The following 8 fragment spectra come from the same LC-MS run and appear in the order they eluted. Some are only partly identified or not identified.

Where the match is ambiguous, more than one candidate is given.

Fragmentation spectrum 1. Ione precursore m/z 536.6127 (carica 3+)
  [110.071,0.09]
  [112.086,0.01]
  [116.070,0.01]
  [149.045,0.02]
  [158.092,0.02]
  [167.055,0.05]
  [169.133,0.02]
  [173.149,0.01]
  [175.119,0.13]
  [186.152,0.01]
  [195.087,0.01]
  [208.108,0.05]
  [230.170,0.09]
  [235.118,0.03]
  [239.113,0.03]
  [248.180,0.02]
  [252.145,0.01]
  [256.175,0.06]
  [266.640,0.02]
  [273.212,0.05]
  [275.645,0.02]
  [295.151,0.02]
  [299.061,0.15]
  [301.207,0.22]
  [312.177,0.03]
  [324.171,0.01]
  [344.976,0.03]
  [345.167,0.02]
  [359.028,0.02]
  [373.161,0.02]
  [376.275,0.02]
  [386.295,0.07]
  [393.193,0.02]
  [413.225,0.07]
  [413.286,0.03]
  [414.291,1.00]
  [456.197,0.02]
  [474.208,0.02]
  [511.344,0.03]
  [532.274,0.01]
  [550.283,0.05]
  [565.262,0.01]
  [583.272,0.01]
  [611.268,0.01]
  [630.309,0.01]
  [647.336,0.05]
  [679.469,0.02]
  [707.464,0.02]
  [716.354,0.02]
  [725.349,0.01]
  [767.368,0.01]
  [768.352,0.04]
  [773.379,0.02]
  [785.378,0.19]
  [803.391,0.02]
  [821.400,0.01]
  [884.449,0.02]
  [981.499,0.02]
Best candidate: [+229.1629]-ALPPVSS[+79.9663]PHTHR (0.90); alternatively [+229.1629]-ALPPVS[+79.9663]SPHTHR (0.10)
The site of the modification is ambiguous.
Protein: Epidermal growth factor receptor kinase substrate 8-like protein 2 (EPS8L2, Q9H6S3)
Organism: Homo sapiens
Peak identities (best match):
  [110.071,0.09] "immonium H"
  [112.086,0.01] "immonium R-NH3"
  [116.070,0.01] "?"
  [149.045,0.02] "?"
  [158.092,0.02] "y_1-NH3"
  [167.055,0.05] "?"
  [169.133,0.02] "?"
  [173.149,0.01] "?"
  [175.119,0.13] "y_1"
  [186.152,0.01] "?"
  [195.087,0.01] "?"
  [208.108,0.05] "?"
  [230.170,0.09] "cleaved tag"
  [235.118,0.03] "internal-PH"
  [239.113,0.03] "internal-HT"
  [248.180,0.02] "?"
  [252.145,0.01] "?"
  [256.175,0.06] "?"
  [266.640,0.02] "y_4-H2O++"
  [273.212,0.05] "a_1"
  [275.645,0.02] "y_4++"
  [295.151,0.02] "y_2-NH3"
  [299.061,0.15] "?"
  [301.207,0.22] "b_1"
  [312.177,0.03] "y_2"
  [324.171,0.01] "y_5++"
  [344.976,0.03] "?"
  [345.167,0.02] "?"
  [359.028,0.02] "?"
  [373.161,0.02] "?"
  [376.275,0.02] "?"
  [386.295,0.07] "a_2"
  [393.193,0.02] "?"
  [413.225,0.07] "y_3"
  [413.286,0.03] "?"
  [414.291,1.00] "b_2"
  [456.197,0.02] "?"
  [474.208,0.02] "?"
  [511.344,0.03] "b_3"
  [532.274,0.01] "y_4-H2O"
  [550.283,0.05] "y_4"
  [565.262,0.01] "?"
  [583.272,0.01] "?"
  [611.268,0.01] "?"
  [630.309,0.01] "y_5-NH3"
  [647.336,0.05] "y_5"
  [679.469,0.02] "a_5"
  [707.464,0.02] "b_5"
  [716.354,0.02] "y_6-H3PO4"
  [725.349,0.01] "?"
  [767.368,0.01] "?"
  [768.352,0.04] "?"
  [773.379,0.02] "?"
  [785.378,0.19] "?"
  [803.391,0.02] "y_7-H3PO4"
  [821.400,0.01] "?"
  [884.449,0.02] "?"
  [981.499,0.02] "?"

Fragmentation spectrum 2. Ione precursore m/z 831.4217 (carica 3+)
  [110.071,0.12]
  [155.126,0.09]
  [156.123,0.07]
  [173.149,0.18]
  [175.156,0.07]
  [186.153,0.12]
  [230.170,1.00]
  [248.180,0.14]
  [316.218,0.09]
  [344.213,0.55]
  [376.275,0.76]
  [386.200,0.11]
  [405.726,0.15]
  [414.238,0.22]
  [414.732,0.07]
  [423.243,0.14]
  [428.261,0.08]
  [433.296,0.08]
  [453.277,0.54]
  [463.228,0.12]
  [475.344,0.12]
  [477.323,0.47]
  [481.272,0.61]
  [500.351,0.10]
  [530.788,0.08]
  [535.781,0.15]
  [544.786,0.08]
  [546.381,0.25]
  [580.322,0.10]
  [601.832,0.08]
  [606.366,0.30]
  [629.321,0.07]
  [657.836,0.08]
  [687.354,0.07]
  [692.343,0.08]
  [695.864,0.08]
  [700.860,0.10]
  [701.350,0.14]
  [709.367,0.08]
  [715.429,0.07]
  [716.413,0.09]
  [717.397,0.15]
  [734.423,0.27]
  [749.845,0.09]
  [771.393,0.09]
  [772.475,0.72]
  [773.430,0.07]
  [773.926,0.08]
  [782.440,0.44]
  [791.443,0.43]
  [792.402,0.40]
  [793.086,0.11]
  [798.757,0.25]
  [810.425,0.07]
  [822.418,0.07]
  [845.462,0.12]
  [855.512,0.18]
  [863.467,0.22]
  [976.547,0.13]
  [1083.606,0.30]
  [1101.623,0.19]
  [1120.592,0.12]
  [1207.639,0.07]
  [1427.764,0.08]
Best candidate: [+229.1629]-RRSTDSSS[+79.9663]VSGSLQ[+0.9840]QETK[+229.1629] (0.65); alternatively [+229.1629]-RRS[+79.9663]TDSSSVSGSLQQETK[+229.1629] isolated at M+1 (0.15)
Protein: Caspase activity and apoptosis inhibitor 1 (CAAP1, Q9H8G2)
Organism: Homo sapiens
Peak identities (best match):
  [110.071,0.12] "?"
  [155.126,0.09] "?"
  [156.123,0.07] "?"
  [173.149,0.18] "?"
  [175.156,0.07] "?"
  [186.153,0.12] "?"
  [230.170,1.00] "cleaved tag"
  [248.180,0.14] "?"
  [316.218,0.09] "?"
  [344.213,0.55] "?"
  [376.275,0.76] "y_1"
  [386.200,0.11] "?"
  [405.726,0.15] "?"
  [414.238,0.22] "b_5-H2O++"
  [414.732,0.07] "b_5-NH3++"
  [423.243,0.14] "b_5++"
  [428.261,0.08] "?"
  [433.296,0.08] "?"
  [453.277,0.54] "?"
  [463.228,0.12] "?"
  [475.344,0.12] "?"
  [477.323,0.47] "y_2"
  [481.272,0.61] "?"
  [500.351,0.10] "?"
  [530.788,0.08] "?"
  [535.781,0.15] "?"
  [544.786,0.08] "b_8-H3PO4++"
  [546.381,0.25] "?"
  [580.322,0.10] "?"
  [601.832,0.08] "?"
  [606.366,0.30] "y_3"
  [629.321,0.07] "?"
  [657.836,0.08] "?"
  [687.354,0.07] "?"
  [692.343,0.08] "?"
  [695.864,0.08] "?"
  [700.860,0.10] "?"
  [701.350,0.14] "?"
  [709.367,0.08] "?"
  [715.429,0.07] "?"
  [716.413,0.09] "y_4-H2O"
  [717.397,0.15] "y_4-NH3"
  [734.423,0.27] "y_4"
  [749.845,0.09] "b_12-H2O++"
  [771.393,0.09] "?"
  [772.475,0.72] "?"
  [773.430,0.07] "?"
  [773.926,0.08] "?"
  [782.440,0.44] "?"
  [791.443,0.43] "?"
  [792.402,0.40] "?"
  [793.086,0.11] "?"
  [798.757,0.25] "precursor-H3PO4+++"
  [810.425,0.07] "?"
  [822.418,0.07] "?"
  [845.462,0.12] "?"
  [855.512,0.18] "?"
  [863.467,0.22] "y_5"
  [976.547,0.13] "y_6"
  [1083.606,0.30] "?"
  [1101.623,0.19] "?"
  [1120.592,0.12] "?"
  [1207.639,0.07] "y_9"
  [1427.764,0.08] "?"

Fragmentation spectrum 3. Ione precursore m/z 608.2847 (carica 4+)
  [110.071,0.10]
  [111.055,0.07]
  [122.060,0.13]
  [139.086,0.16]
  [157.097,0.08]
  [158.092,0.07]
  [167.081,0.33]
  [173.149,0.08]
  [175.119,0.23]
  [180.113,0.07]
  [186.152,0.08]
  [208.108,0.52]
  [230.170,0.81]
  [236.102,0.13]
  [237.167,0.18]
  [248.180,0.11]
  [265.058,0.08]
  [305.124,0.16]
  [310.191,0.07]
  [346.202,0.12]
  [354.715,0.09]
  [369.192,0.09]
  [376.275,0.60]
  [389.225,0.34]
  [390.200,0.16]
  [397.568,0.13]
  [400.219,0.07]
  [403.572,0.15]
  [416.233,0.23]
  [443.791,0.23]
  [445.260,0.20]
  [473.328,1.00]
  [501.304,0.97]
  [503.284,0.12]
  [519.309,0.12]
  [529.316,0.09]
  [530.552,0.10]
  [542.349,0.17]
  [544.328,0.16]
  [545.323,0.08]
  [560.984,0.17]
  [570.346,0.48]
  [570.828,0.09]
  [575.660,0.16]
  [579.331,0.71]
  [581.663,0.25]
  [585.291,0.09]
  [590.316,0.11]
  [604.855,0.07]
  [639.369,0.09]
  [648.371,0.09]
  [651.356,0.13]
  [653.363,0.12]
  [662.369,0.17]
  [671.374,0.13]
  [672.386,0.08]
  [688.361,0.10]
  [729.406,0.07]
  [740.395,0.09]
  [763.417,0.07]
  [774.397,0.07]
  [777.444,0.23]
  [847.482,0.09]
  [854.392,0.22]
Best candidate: [+229.1629]-GEIK[+229.1629]DSS[+79.9663]PSSS[+79.9663]PS[+79.9663]PK[+229.1629] (0.60); alternatively [+229.1629]-GEIK[+229.1629]DSS[+79.9663]PSS[+79.9663]SPS[+79.9663]PK[+229.1629] (0.15); alternatively [+229.1629]-GEIK[+229.1629]DS[+79.9663]SPSSS[+79.9663]PS[+79.9663]PK[+229.1629] (0.10)
The site of the modification is ambiguous.
Protein: Rab11 family-interacting protein 1 (RAB11FIP1, Q6WKZ4)
Organism: Homo sapiens
Peak identities (best match):
  [110.071,0.10] "?"
  [111.055,0.07] "?"
  [122.060,0.13] "?"
  [139.086,0.16] "?"
  [157.097,0.08] "?"
  [158.092,0.07] "?"
  [167.081,0.33] "?"
  [173.149,0.08] "?"
  [175.119,0.23] "?"
  [180.113,0.07] "?"
  [186.152,0.08] "?"
  [208.108,0.52] "?"
  [230.170,0.81] "cleaved tag"
  [236.102,0.13] "?"
  [237.167,0.18] "y_2++"
  [248.180,0.11] "?"
  [265.058,0.08] "?"
  [305.124,0.16] "?"
  [310.191,0.07] "?"
  [346.202,0.12] "?"
  [354.715,0.09] "?"
  [369.192,0.09] "y_4++"
  [376.275,0.60] "y_1"
  [389.225,0.34] "?"
  [390.200,0.16] "?"
  [397.568,0.13] "?"
  [400.219,0.07] "?"
  [403.572,0.15] "?"
  [416.233,0.23] "b_2"
  [443.791,0.23] "b_4++"
  [445.260,0.20] "?"
  [473.328,1.00] "y_2"
  [501.304,0.97] "b_5++"
  [503.284,0.12] "?"
  [519.309,0.12] "?"
  [529.316,0.09] "b_3"
  [530.552,0.10] "?"
  [542.349,0.17] "y_3-H3PO4"
  [544.328,0.16] "?"
  [545.323,0.08] "?"
  [560.984,0.17] "?"
  [570.346,0.48] "?"
  [570.828,0.09] "?"
  [575.660,0.16] "?"
  [579.331,0.71] "b_7-H3PO4++"
  [581.663,0.25] "?"
  [585.291,0.09] "?"
  [590.316,0.11] "?"
  [604.855,0.07] "?"
  [639.369,0.09] "?"
  [648.371,0.09] "?"
  [651.356,0.13] "?"
  [653.363,0.12] "?"
  [662.369,0.17] "?"
  [671.374,0.13] "b_9-H3PO4++"
  [672.386,0.08] "?"
  [688.361,0.10] "?"
  [729.406,0.07] "?"
  [740.395,0.09] "?"
  [763.417,0.07] "?"
  [774.397,0.07] "?"
  [777.444,0.23] "?"
  [847.482,0.09] "?"
  [854.392,0.22] "?"

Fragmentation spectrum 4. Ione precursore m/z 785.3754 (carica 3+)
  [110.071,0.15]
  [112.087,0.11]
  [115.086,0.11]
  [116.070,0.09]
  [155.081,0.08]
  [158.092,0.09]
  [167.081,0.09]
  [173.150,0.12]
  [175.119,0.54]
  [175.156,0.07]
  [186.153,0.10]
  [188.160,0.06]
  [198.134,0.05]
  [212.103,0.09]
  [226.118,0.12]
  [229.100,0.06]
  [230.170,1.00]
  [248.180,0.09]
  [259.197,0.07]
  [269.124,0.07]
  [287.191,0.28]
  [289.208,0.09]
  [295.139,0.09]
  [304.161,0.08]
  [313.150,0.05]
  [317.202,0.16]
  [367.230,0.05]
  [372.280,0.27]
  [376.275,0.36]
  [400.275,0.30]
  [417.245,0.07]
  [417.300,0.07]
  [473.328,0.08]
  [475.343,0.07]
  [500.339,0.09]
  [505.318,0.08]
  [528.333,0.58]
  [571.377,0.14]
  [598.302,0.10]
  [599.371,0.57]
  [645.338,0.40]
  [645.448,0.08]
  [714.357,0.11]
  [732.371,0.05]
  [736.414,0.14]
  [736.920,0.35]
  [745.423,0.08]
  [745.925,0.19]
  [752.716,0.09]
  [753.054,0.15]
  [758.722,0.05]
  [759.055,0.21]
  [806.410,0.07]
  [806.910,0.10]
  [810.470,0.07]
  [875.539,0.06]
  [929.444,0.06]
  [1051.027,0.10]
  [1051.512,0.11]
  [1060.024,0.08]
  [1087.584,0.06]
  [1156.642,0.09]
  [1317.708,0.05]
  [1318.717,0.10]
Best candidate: [+229.1629]-GIQAPGGTSQMERS[+79.9663]PMLER (0.60); alternatively [+229.1629]-GIQAPGGTS[+79.9663]QMERSPMLER (0.20); alternatively [+229.1629]-GIQAPGGT[+79.9663]SQMERSPMLER (0.20)
The site of the modification is ambiguous.
Protein: Synaptopodin (SYNPO, Q8N3V7)
Organism: Homo sapiens
Peak identities (best match):
  [110.071,0.15] "?"
  [112.087,0.11] "immonium R-NH3"
  [115.086,0.11] "?"
  [116.070,0.09] "?"
  [155.081,0.08] "?"
  [158.092,0.09] "y_1-NH3"
  [167.081,0.09] "?"
  [173.150,0.12] "?"
  [175.119,0.54] "y_1"
  [175.156,0.07] "?"
  [186.153,0.10] "?"
  [188.160,0.06] "?"
  [198.134,0.05] "?"
  [212.103,0.09] "internal-PGG"
  [226.118,0.12] "internal-APG"
  [229.100,0.06] "?"
  [230.170,1.00] "cleaved tag"
  [248.180,0.09] "?"
  [259.197,0.07] "a_1"
  [269.124,0.07] "?"
  [287.191,0.28] "b_1"
  [289.208,0.09] "?"
  [295.139,0.09] "?"
  [304.161,0.08] "y_2"
  [313.150,0.05] "internal-PGGT"
  [317.202,0.16] "?"
  [367.230,0.05] "?"
  [372.280,0.27] "a_2"
  [376.275,0.36] "?"
  [400.275,0.30] "b_2"
  [417.245,0.07] "y_3"
  [417.300,0.07] "?"
  [473.328,0.08] "?"
  [475.343,0.07] "?"
  [500.339,0.09] "a_3"
  [505.318,0.08] "?"
  [528.333,0.58] "b_3"
  [571.377,0.14] "a_4"
  [598.302,0.10] "?"
  [599.371,0.57] "b_4"
  [645.338,0.40] "y_5"
  [645.448,0.08] "?"
  [714.357,0.11] "y_6-H3PO4"
  [732.371,0.05] "?"
  [736.414,0.14] "b_6-NH3"
  [736.920,0.35] "?"
  [745.423,0.08] "?"
  [745.925,0.19] "?"
  [752.716,0.09] "precursor-H3PO4+++"
  [753.054,0.15] "precursor-H3PO4+++ 13C"
  [758.722,0.05] "?"
  [759.055,0.21] "?"
  [806.410,0.07] "b_14-H3PO4++"
  [806.910,0.10] "b_14-H3PO4++ 13C"
  [810.470,0.07] "b_7"
  [875.539,0.06] "?"
  [929.444,0.06] "?"
  [1051.027,0.10] "?"
  [1051.512,0.11] "?"
  [1060.024,0.08] "?"
  [1087.584,0.06] "?"
  [1156.642,0.09] "?"
  [1317.708,0.05] "?"
  [1318.717,0.10] "?"

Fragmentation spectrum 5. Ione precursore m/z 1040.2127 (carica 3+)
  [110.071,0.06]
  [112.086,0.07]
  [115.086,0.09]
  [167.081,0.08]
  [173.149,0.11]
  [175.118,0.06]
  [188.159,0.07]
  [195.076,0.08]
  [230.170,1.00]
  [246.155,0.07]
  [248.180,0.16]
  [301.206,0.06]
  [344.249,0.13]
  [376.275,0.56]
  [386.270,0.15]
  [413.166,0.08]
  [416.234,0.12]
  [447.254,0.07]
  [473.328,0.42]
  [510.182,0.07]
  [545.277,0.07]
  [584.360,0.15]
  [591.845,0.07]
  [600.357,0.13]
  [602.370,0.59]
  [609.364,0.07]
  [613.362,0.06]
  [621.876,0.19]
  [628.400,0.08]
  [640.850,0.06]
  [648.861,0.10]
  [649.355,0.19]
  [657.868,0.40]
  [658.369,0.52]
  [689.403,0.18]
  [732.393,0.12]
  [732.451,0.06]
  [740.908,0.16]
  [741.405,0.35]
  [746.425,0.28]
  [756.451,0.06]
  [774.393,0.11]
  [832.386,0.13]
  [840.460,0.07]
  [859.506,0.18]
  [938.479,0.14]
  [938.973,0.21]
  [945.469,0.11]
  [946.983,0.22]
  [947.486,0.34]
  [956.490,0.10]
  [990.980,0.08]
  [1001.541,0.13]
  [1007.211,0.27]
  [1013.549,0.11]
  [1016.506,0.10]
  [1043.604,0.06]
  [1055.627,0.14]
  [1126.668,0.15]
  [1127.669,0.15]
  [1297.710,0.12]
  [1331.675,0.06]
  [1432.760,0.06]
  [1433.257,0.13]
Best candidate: [+229.1629]-RLEQTSVRDPS[+79.9663]PEADAPVLGSPEK[+229.1629] isolated at M+2 (0.99)
Protein: Protein CASC3 (CASC3, O15234)
Organism: Homo sapiens
Peak identities:
  [110.071,0.06] "?"
  [112.086,0.07] "immonium R-NH3"
  [115.086,0.09] "?"
  [167.081,0.08] "?"
  [173.149,0.11] "?"
  [175.118,0.06] "?"
  [188.159,0.07] "?"
  [195.076,0.08] "?"
  [230.170,1.00] "cleaved tag"
  [246.155,0.07] "?"
  [248.180,0.16] "?"
  [301.206,0.06] "?"
  [344.249,0.13] "?"
  [376.275,0.56] "y_1"
  [386.270,0.15] "b_1"
  [413.166,0.08] "internal-PEAD"
  [416.234,0.12] "?"
  [447.254,0.07] "?"
  [473.328,0.42] "?"
  [510.182,0.07] "?"
  [545.277,0.07] "?"
  [584.360,0.15] "y_3-H2O"
  [591.845,0.07] "b_8-NH3++"
  [600.357,0.13] "b_8++"
  [602.370,0.59] "y_3"
  [609.364,0.07] "?"
  [613.362,0.06] "?"
  [621.876,0.19] "?"
  [628.400,0.08] "b_3"
  [640.850,0.06] "?"
  [648.861,0.10] "b_9-H2O++"
  [649.355,0.19] "b_9-NH3++"
  [657.868,0.40] "b_9++"
  [658.369,0.52] "b_9++ 13C"
  [689.403,0.18] "y_4"
  [732.393,0.12] "?"
  [732.451,0.06] "?"
  [740.908,0.16] "b_11-H3PO4++"
  [741.405,0.35] "b_11-H3PO4++ 13C"
  [746.425,0.28] "y_5"
  [756.451,0.06] "b_4"
  [774.393,0.11] "?"
  [832.386,0.13] "?"
  [840.460,0.07] "?"
  [859.506,0.18] "y_6"
  [938.479,0.14] "?"
  [938.973,0.21] "?"
  [945.469,0.11] "?"
  [946.983,0.22] "b_15-H3PO4++"
  [947.486,0.34] "b_15-H3PO4++ 13C"
  [956.490,0.10] "?"
  [990.980,0.08] "?"
  [1001.541,0.13] "?"
  [1007.211,0.27] "?"
  [1013.549,0.11] "?"
  [1016.506,0.10] "?"
  [1043.604,0.06] "b_7"
  [1055.627,0.14] "y_8"
  [1126.668,0.15] "y_9"
  [1127.669,0.15] "y_9 13C"
  [1297.710,0.12] "b_9-NH3"
  [1331.675,0.06] "?"
  [1432.760,0.06] "?"
  [1433.257,0.13] "?"

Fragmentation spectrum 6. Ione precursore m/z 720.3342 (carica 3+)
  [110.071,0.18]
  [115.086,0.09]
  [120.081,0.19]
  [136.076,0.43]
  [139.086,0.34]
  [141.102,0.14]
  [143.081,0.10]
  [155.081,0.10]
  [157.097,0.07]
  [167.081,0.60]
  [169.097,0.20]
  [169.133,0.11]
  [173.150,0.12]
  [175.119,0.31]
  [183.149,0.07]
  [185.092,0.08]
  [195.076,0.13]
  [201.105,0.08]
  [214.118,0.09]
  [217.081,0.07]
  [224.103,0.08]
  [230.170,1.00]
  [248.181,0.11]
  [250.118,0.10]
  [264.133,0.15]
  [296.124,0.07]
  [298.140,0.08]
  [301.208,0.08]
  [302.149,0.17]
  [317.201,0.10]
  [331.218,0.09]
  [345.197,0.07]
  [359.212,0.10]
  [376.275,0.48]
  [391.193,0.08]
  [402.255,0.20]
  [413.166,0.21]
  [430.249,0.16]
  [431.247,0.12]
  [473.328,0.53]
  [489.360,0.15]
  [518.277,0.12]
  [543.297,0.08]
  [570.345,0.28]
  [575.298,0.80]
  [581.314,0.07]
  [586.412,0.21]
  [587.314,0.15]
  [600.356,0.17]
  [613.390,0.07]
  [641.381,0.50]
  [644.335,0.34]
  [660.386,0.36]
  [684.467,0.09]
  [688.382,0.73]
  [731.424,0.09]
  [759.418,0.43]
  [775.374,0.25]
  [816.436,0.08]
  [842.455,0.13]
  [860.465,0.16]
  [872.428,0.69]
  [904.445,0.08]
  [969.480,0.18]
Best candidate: [+229.1629]-SNSGLATYS[+79.9663]PPMGPVSER (0.80); alternatively [+229.1629]-SNSGLATY[+79.9663]SPPMGPVSER (0.20)
The site of the modification is ambiguous.
Protein: Neurofibromin (NF1, P21359)
Organism: Homo sapiens
Peak identities (best match):
  [110.071,0.18] "?"
  [115.086,0.09] "?"
  [120.081,0.19] "?"
  [136.076,0.43] "immonium Y"
  [139.086,0.34] "?"
  [141.102,0.14] "?"
  [143.081,0.10] "?"
  [155.081,0.10] "?"
  [157.097,0.07] "?"
  [167.081,0.60] "?"
  [169.097,0.20] "?"
  [169.133,0.11] "?"
  [173.150,0.12] "?"
  [175.119,0.31] "y_1"
  [183.149,0.07] "?"
  [185.092,0.08] "?"
  [195.076,0.13] "?"
  [201.105,0.08] "?"
  [214.118,0.09] "?"
  [217.081,0.07] "?"
  [224.103,0.08] "?"
  [230.170,1.00] "cleaved tag"
  [248.181,0.11] "?"
  [250.118,0.10] "?"
  [264.133,0.15] "?"
  [296.124,0.07] "?"
  [298.140,0.08] "?"
  [301.208,0.08] "?"
  [302.149,0.17] "?"
  [317.201,0.10] "b_1"
  [331.218,0.09] "?"
  [345.197,0.07] "?"
  [359.212,0.10] "?"
  [376.275,0.48] "?"
  [391.193,0.08] "y_3"
  [402.255,0.20] "?"
  [413.166,0.21] "?"
  [430.249,0.16] "?"
  [431.247,0.12] "b_2"
  [473.328,0.53] "?"
  [489.360,0.15] "?"
  [518.277,0.12] "b_3"
  [543.297,0.08] "?"
  [570.345,0.28] "?"
  [575.298,0.80] "b_4"
  [581.314,0.07] "?"
  [586.412,0.21] "?"
  [587.314,0.15] "y_5"
  [600.356,0.17] "?"
  [613.390,0.07] "?"
  [641.381,0.50] "?"
  [644.335,0.34] "y_6"
  [660.386,0.36] "a_5"
  [684.467,0.09] "?"
  [688.382,0.73] "b_5"
  [731.424,0.09] "a_6"
  [759.418,0.43] "b_6"
  [775.374,0.25] "y_7"
  [816.436,0.08] "?"
  [842.455,0.13] "b_7-H2O"
  [860.465,0.16] "b_7"
  [872.428,0.69] "y_8"
  [904.445,0.08] "?"
  [969.480,0.18] "y_9"

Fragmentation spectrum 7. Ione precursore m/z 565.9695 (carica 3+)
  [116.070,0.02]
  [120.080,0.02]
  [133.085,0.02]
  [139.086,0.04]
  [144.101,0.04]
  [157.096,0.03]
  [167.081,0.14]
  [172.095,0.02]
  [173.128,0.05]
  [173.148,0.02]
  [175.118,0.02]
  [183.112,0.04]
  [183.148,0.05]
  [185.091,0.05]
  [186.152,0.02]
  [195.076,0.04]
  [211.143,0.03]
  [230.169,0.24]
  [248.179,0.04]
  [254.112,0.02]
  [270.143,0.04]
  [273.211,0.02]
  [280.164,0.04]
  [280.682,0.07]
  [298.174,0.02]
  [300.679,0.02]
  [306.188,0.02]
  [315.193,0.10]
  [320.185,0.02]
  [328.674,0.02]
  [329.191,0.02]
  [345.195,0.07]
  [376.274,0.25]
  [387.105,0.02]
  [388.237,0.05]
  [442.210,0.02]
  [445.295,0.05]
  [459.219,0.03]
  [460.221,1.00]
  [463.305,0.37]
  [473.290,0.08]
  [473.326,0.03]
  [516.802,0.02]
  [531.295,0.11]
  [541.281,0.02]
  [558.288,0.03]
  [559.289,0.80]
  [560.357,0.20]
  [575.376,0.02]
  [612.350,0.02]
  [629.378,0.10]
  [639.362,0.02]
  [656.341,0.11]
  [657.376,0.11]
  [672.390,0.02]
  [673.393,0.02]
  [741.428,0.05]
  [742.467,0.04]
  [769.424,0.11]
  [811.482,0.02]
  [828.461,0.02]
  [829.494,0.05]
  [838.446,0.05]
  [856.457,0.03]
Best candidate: [+229.1629]-DDVPLSLS[+79.9663]PSK[+229.1629] (0.99)
Protein: Leucine-rich repeat and WD repeat-containing protein 1 (LRWD1, Q9UFC0)
Organism: Homo sapiens
Peak identities:
  [116.070,0.02] "?"
  [120.080,0.02] "?"
  [133.085,0.02] "?"
  [139.086,0.04] "?"
  [144.101,0.04] "?"
  [157.096,0.03] "internal-PS-CO"
  [167.081,0.14] "internal-PS-H2O"
  [172.095,0.02] "?"
  [173.128,0.05] "?"
  [173.148,0.02] "?"
  [175.118,0.02] "?"
  [183.112,0.04] "?"
  [183.148,0.05] "internal-PL-CO"
  [185.091,0.05] "internal-PS"
  [186.152,0.02] "?"
  [195.076,0.04] "?"
  [211.143,0.03] "internal-PL"
  [230.169,0.24] "cleaved tag"
  [248.179,0.04] "?"
  [254.112,0.02] "?"
  [270.143,0.04] "?"
  [273.211,0.02] "?"
  [280.164,0.04] "internal-PLS-H2O"
  [280.682,0.07] "y_3++"
  [298.174,0.02] "internal-PLS"
  [300.679,0.02] "?"
  [306.188,0.02] "?"
  [315.193,0.10] "y_4-H3PO4++"
  [320.185,0.02] "?"
  [328.674,0.02] "?"
  [329.191,0.02] "?"
  [345.195,0.07] "b_1"
  [376.274,0.25] "y_1"
  [387.105,0.02] "?"
  [388.237,0.05] "?"
  [442.210,0.02] "b_2-H2O"
  [445.295,0.05] "y_2-H2O"
  [459.219,0.03] "?"
  [460.221,1.00] "b_2"
  [463.305,0.37] "y_2"
  [473.290,0.08] "?"
  [473.326,0.03] "?"
  [516.802,0.02] "?"
  [531.295,0.11] "a_3"
  [541.281,0.02] "b_3-H2O"
  [558.288,0.03] "?"
  [559.289,0.80] "b_3"
  [560.357,0.20] "y_3"
  [575.376,0.02] "?"
  [612.350,0.02] "?"
  [629.378,0.10] "y_4-H3PO4"
  [639.362,0.02] "?"
  [656.341,0.11] "b_4"
  [657.376,0.11] "?"
  [672.390,0.02] "?"
  [673.393,0.02] "?"
  [741.428,0.05] "a_5"
  [742.467,0.04] "y_5-H3PO4"
  [769.424,0.11] "b_5"
  [811.482,0.02] "?"
  [828.461,0.02] "a_6"
  [829.494,0.05] "y_6-H3PO4"
  [838.446,0.05] "b_6-H2O"
  [856.457,0.03] "b_6"

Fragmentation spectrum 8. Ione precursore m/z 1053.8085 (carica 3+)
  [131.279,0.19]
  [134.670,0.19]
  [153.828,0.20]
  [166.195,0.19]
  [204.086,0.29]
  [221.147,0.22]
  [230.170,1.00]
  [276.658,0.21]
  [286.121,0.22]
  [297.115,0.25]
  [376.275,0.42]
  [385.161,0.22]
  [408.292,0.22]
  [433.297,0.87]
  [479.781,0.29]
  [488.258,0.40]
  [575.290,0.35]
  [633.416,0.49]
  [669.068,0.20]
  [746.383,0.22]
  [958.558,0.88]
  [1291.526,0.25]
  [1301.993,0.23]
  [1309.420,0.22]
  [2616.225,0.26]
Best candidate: [+229.1629]-EESPQC[+57.0215]SENQSS[+79.9663]PMGLEPPMSLGK[+229.1629] isolated at M+2 (0.40); alternatively [+229.1629]-EESPQC[+57.0215]S[+79.9663]ENQSSPMGLEPPMSLGK[+229.1629] isolated at M+2 (0.20); alternatively [+229.1629]-EESPQC[+57.0215]S[+79.9663]EN[+0.9840]QSSPMGLEPPMSLGK[+229.1629] isolated at M+1 (0.10); alternatively [+229.1629]-EESPQC[+57.0215]SENQS[+79.9663]SPMGLEPPMSLGK[+229.1629] isolated at M+2 (0.10)
Protein: Isoform 3 of Ligand-dependent corepressor (LCOR, Q96JN0-3)
Organism: Homo sapiens
Peak identities (best match):
  [131.279,0.19] "?"
  [134.670,0.19] "?"
  [153.828,0.20] "?"
  [166.195,0.19] "?"
  [204.086,0.29] "?"
  [221.147,0.22] "?"
  [230.170,1.00] "cleaved tag"
  [276.658,0.21] "?"
  [286.121,0.22] "internal-PMG"
  [297.115,0.25] "?"
  [376.275,0.42] "y_1"
  [385.161,0.22] "?"
  [408.292,0.22] "?"
  [433.297,0.87] "y_2"
  [479.781,0.29] "y_7++"
  [488.258,0.40] "b_2"
  [575.290,0.35] "b_3"
  [633.416,0.49] "y_4"
  [669.068,0.20] "?"
  [746.383,0.22] "?"
  [958.558,0.88] "y_7"
  [1291.526,0.25] "?"
  [1301.993,0.23] "?"
  [1309.420,0.22] "?"
  [2616.225,0.26] "?"

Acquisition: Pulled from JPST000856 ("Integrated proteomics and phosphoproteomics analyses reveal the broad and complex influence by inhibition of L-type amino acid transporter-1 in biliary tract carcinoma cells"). Species of origin: Homo sapiens. Experimental condition: strain: HuCCT1; material: biliary tract cancer cells; extract: IMAC phosphopeptide enrichment. Digestion protease: trypsin. Acquisition was done on Q Exactive.